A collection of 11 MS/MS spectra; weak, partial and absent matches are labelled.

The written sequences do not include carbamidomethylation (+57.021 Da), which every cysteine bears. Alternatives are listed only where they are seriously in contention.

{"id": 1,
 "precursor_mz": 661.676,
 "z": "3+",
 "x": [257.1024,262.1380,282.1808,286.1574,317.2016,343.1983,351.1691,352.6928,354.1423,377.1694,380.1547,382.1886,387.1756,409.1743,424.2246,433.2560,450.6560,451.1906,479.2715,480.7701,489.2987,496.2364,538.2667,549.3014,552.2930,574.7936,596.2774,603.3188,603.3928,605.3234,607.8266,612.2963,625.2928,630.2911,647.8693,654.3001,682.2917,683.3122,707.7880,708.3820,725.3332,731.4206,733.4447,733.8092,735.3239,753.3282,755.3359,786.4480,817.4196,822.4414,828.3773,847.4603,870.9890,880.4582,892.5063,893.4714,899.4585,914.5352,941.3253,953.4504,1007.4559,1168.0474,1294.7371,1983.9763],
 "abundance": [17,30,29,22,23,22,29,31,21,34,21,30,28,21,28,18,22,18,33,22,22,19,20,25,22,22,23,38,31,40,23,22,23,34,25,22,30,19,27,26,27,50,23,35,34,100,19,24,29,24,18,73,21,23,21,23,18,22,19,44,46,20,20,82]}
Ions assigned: {"y2": 262.1380, "y3-H2O": 343.1983, "b7++": 377.1694, "y4": 489.2987, "a6": 654.3001, "b6": 682.2917, "a7": 725.3332, "y6": 731.4206, "b7-H2O": 735.3239, "b7": 753.3282, "y15-H2O++": 847.4603, "b9": 953.4504}
Call: VDGHSWALSAIDELKVDK
Confidence: high

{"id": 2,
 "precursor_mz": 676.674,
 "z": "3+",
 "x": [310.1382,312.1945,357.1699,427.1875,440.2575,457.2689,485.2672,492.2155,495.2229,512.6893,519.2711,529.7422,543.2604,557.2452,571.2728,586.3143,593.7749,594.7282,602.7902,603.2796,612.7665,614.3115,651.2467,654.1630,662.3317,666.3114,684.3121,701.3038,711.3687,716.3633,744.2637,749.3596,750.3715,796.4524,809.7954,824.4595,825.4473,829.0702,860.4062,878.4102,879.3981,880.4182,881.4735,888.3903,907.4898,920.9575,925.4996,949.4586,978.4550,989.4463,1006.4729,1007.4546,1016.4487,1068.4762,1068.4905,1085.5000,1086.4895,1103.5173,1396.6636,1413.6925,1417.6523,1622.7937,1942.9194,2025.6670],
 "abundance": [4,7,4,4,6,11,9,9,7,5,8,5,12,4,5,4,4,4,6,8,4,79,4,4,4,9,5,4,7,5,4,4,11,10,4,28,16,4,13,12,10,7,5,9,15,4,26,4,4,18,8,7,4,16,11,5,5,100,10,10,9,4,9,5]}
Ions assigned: {"int PLT": 312.1945, "b5": 485.2672, "y8-NH3++": 495.2229, "y4": 519.2711, "y9-H2O++": 543.2604, "y10-H2O++": 593.7749, "y10++": 602.7902, "b6": 614.3115, "b7": 711.3687, "y6": 749.3596, "a8": 796.4524, "b8": 824.4595, "y7-H2O": 860.4062, "y7": 878.4102, "b9-H2O": 907.4898, "b9": 925.4996, "y8-NH3": 989.4463, "y8": 1006.4729, "y9-H2O": 1085.5000, "y9-NH3": 1086.4895, "y9": 1103.5173}
Call: KIDGAEPLTPQETEEKDK
Confidence: very high

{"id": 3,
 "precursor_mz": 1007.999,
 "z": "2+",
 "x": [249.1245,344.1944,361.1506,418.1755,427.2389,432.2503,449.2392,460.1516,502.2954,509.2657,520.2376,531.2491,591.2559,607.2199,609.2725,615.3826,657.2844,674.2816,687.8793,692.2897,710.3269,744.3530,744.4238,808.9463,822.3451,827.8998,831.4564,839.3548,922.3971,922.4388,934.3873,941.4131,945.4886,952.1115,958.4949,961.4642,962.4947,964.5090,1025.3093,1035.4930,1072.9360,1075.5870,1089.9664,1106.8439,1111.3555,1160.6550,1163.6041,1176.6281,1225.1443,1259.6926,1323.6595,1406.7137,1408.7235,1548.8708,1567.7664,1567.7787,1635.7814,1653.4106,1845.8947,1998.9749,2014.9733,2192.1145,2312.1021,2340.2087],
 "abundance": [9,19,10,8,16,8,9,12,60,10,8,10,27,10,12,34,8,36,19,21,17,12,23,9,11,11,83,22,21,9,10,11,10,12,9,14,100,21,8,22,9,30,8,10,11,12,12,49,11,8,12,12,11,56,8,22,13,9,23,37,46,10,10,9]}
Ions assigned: {"b2": 249.1245, "b3-H2O": 344.1944, "int LSC": 361.1506, "b4": 449.2392, "y5": 502.2954, "b5-H2O": 591.2559, "b5": 609.2725, "y6": 615.3826, "b6": 710.3269, "y7": 744.4238, "y8": 831.4564, "b7": 839.3548, "b8-H2O": 922.3971, "y9-NH3": 945.4886, "y9": 962.4947, "b9-H2O": 1035.4930, "y10": 1075.5870, "y11": 1176.6281, "y13": 1406.7137, "y15-H2O": 1635.7814, "p": 2014.9733}
Call: FTLSCTETLMSELGNIAK
Confidence: very high

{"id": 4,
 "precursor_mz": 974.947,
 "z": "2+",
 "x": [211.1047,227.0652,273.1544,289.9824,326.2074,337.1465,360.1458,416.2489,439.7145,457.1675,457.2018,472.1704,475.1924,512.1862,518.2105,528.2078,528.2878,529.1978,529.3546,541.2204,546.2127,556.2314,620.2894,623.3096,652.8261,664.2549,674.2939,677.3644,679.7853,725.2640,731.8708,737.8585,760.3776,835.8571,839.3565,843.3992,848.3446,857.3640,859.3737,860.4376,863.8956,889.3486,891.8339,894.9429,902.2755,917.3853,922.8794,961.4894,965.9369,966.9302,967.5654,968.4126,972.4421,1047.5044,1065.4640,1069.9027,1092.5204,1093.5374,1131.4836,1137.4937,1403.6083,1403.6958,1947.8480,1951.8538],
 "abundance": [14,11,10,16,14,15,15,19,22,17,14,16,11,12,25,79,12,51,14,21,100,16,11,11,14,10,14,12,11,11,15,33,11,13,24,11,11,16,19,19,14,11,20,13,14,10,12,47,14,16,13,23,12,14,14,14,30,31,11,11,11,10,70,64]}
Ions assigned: {"b4": 360.1458, "b5-H2O": 457.1675, "b6-H2O": 528.2078, "b6-NH3": 529.1978, "y4": 529.3546, "b6": 546.2127, "y13++": 737.8585, "b9-H2O": 839.3565, "y7-NH3": 843.3992, "b9": 857.3640, "y7": 860.4376, "y8": 961.4894, "p-H2O++": 965.9369, "y9": 1092.5204, "y12": 1403.6958}
Call: GSNTDAPDVMTGNCLLQR
Confidence: high

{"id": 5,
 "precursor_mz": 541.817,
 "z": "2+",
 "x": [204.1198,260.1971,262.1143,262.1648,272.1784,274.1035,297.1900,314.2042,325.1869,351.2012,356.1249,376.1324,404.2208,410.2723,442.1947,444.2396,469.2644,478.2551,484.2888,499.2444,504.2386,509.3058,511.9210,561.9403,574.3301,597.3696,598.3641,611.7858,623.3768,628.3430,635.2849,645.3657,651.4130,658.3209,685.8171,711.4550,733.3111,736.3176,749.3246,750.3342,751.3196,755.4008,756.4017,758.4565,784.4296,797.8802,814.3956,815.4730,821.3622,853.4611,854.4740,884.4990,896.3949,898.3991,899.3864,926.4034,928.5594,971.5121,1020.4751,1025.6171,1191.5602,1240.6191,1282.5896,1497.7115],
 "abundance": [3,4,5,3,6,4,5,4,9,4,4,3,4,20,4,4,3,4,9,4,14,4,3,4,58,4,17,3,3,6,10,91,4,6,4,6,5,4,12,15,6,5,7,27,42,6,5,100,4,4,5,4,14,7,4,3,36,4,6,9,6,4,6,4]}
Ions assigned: {"a4": 297.1900, "b4": 325.1869, "b6": 509.3058, "y5": 574.3301, "y6-NH3": 628.3430, "y6": 645.3657, "y7": 758.4565, "y10": 1025.6171}
Call: GAVPLASRPSK
Confidence: moderate
Also possible: GAVLPASRPSK [very low]
The order of two neighbouring residues is in doubt.

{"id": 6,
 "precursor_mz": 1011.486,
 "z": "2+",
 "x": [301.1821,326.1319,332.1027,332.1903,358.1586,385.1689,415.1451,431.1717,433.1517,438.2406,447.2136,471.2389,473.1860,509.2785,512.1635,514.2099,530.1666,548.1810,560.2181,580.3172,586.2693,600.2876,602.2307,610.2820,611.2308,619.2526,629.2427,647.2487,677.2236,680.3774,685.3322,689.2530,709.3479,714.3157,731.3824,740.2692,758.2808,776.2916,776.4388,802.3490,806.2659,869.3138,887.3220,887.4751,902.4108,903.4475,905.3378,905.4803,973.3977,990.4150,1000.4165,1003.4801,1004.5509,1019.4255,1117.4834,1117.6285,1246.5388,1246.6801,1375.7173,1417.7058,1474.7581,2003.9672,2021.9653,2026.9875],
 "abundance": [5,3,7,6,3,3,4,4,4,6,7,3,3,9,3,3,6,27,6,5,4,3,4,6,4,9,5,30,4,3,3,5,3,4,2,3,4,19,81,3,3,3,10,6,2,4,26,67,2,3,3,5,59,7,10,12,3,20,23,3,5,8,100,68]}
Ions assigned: {"y3": 301.1821, "int VEE": 358.1586, "b4-H2O": 415.1451, "b4": 433.1517, "y4": 438.2406, "int EDVE": 473.1860, "y5": 509.2785, "b5-H2O": 530.1666, "b5": 548.1810, "y6": 580.3172, "a6": 619.2526, "b6-H2O": 629.2427, "b6": 647.2487, "b7-H2O": 758.2808, "b7": 776.2916, "y8": 776.4388, "b8-H2O": 887.3220, "y9-H2O": 887.4751, "y17++": 903.4475, "b8": 905.3378, "y9": 905.4803, "b9-H2O": 1000.4165, "y10": 1004.5509, "b10": 1117.4834, "y11": 1117.6285, "b11": 1246.5388, "y12": 1246.6801, "y13": 1375.7173, "p": 2021.9653}
Call: DTSEDVEELVEPVAAHGPK
Confidence: very high

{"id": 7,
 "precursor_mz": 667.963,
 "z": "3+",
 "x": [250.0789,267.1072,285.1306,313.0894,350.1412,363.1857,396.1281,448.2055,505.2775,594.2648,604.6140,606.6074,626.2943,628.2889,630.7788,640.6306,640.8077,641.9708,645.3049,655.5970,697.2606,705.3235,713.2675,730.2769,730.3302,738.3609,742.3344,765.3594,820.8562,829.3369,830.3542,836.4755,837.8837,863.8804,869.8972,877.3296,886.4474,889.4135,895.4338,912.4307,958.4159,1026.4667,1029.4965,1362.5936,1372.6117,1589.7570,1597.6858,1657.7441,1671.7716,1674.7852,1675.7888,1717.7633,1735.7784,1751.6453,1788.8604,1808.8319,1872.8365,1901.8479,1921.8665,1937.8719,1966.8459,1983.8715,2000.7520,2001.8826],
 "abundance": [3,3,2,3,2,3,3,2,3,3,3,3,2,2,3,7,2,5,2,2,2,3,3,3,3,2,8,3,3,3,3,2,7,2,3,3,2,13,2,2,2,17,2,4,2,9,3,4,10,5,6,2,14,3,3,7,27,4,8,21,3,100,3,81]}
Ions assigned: {"b2": 267.1072, "b3-CH4SO": 350.1412, "y3": 363.1857, "b3-H2O": 396.1281, "y10-NH3++": 628.2889, "b10++": 630.7788, "b6": 730.2769, "y6": 742.3344, "b7": 829.3369, "b14++": 863.8804, "y7": 889.4135, "b8-H2O": 958.4159, "y8": 1026.4667, "y14-CH4SO": 1671.7716, "y14-H2O": 1717.7633, "y14": 1735.7784, "y15-CH4SO": 1808.8319, "y15": 1872.8365, "p": 2001.8826}
Call: EHM[Oxidation]TTNVFHFTFMSEK
Confidence: very high

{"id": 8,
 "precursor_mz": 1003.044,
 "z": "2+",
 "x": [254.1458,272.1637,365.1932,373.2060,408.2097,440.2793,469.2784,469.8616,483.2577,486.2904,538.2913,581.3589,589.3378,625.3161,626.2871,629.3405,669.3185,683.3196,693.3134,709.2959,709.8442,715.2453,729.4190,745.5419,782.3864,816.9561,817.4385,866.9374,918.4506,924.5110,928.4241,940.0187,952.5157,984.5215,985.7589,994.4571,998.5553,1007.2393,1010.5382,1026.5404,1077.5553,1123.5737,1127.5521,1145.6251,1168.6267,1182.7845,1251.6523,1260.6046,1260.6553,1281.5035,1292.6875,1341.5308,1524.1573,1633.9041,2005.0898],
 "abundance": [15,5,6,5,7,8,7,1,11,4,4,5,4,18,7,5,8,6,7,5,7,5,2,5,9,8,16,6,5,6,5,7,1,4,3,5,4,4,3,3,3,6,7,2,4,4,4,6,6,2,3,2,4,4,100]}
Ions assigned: {"b3-H2O": 254.1458, "b3": 272.1637, "b4": 373.2060, "b5": 486.2904, "y4": 538.2913, "b6-H2O": 581.3589, "y5": 625.3161, "y14++": 816.9561, "y10": 1145.6251, "b11": 1168.6267, "y11": 1292.6875, "p": 2005.0898}
Call: GTLTILNFHGNVISYIDK
Confidence: high

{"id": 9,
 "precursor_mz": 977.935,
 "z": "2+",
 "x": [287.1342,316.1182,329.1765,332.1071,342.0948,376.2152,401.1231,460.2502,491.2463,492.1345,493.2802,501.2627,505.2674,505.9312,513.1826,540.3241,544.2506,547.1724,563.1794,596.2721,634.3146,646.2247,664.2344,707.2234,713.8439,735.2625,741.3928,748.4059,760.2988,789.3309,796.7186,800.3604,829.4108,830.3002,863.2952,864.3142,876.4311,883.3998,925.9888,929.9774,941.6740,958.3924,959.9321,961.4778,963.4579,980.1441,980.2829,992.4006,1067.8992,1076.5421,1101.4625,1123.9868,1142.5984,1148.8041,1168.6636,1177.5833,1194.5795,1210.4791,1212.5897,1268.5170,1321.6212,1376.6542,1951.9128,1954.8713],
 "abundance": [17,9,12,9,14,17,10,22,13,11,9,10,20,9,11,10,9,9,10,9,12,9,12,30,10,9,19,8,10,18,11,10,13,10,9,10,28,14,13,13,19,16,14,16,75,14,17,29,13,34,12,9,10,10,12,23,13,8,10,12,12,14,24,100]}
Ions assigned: {"int TDD": 332.1071, "y3": 376.2152, "y4": 505.2674, "b5": 563.1794, "y5": 634.3146, "b6-H2O": 646.2247, "b6": 664.2344, "y7": 876.4311, "y8": 963.4579, "b9": 992.4006, "y9": 1076.5421, "y10": 1177.5833}
Call: ATDDCTNTISELEETQK
Confidence: very high

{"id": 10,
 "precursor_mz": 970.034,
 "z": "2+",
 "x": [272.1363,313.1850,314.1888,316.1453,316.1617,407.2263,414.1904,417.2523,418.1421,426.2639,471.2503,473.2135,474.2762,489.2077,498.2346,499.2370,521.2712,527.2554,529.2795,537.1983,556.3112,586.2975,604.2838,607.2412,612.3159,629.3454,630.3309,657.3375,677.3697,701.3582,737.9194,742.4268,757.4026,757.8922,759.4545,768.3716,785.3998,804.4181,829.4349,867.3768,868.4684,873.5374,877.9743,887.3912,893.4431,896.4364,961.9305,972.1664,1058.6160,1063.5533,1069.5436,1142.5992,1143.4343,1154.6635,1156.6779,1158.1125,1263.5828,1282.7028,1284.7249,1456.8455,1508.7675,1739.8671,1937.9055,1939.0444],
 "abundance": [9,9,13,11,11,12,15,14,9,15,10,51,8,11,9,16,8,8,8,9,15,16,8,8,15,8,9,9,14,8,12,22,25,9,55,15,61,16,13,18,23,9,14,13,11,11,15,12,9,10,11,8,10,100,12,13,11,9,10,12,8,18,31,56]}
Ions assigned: {"b3": 313.1850, "b4": 426.2639, "int LCAQ": 473.2135, "b5": 586.2975, "a6": 629.3454, "b6": 657.3375, "y6-NH3": 742.4268, "y13++": 757.4026, "y6": 759.4545, "b7-NH3": 768.3716, "b7": 785.3998, "y10": 1154.6635, "y11": 1282.7028, "p": 1939.0444}
Call: AQLLCAQPGQLPFNIIR
Confidence: high

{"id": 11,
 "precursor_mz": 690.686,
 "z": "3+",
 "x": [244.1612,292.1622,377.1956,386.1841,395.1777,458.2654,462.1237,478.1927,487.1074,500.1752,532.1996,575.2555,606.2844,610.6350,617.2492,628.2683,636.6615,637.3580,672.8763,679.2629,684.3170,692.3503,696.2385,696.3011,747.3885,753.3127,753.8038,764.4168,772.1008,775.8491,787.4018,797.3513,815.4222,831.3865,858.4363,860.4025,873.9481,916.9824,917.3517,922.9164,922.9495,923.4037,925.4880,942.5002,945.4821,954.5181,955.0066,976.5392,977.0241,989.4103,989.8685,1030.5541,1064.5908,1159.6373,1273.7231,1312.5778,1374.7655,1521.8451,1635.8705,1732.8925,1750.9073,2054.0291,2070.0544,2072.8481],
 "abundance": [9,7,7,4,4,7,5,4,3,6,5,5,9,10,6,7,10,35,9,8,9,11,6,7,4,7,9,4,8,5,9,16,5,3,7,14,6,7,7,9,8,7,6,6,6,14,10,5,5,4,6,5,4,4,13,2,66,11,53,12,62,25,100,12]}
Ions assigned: {"y2": 244.1612, "a3": 292.1622, "int CKP": 386.1841, "int DNFT": 478.1927, "b5-NH3": 532.1996, "y11++": 637.3580, "b6-NH3": 679.2629, "b6": 696.3011, "b7": 797.3513, "y16-NH3++": 916.9824, "y16++": 925.4880, "y17-NH3++": 945.4821, "y8": 976.5392, "y10-NH3": 1159.6373, "y11": 1273.7231, "y12": 1374.7655, "y13": 1521.8451, "y14": 1635.8705, "y15-H2O": 1732.8925, "y15": 1750.9073, "p": 2070.0544}
Call: YGVDNFTPISCKPPHLPK
Confidence: high

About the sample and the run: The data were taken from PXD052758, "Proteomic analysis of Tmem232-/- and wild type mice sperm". Species of origin: Mus musculus. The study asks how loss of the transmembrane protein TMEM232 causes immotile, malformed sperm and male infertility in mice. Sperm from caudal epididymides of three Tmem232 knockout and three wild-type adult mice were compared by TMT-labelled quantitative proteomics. Enzyme used for proteolysis: trypsin. The mass spectrometer used for acquisition was timsTOF Pro. Multiply charged fragments may be listed at their singly charged m/z, since the data were charge-deconvoluted.